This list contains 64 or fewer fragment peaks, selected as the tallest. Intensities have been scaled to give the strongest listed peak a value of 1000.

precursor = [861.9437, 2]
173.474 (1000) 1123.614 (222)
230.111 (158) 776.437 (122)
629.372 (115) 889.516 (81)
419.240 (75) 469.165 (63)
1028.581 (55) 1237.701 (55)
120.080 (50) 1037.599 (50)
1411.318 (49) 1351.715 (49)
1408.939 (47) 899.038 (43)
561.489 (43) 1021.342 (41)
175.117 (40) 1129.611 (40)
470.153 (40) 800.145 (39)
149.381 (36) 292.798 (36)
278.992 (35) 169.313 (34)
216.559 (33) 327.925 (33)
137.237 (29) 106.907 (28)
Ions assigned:
  175.117 y1 +R
  419.240 y3 +PF
  629.372 y5 +PL
  776.437 y6 +F
  889.516 y7 +I
  1123.614 y9 +SF
  1351.715 y11 +DI
  469.165 b4-H2O
  470.153 b4-NH3
  120.080 F immonium
ID: ENQDISFIFPLPFR (prob. 99%)
PTMs: none; Chemical formula: C82H119N19O22; Error: -2.8 ppm; Backbone bonds with an ion: 7 of 13; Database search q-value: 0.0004; Measured neutral mass: 1721.873 Da

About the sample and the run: The sample comes from Labeo rohita. Sample conditions: material: intestine tissue; treatment: vehicle (PBS injection); time: 48 hours post infection. Enzyme: trypsin. Note that the data were acquired on Orbitrap Fusion with HCD fragmentation.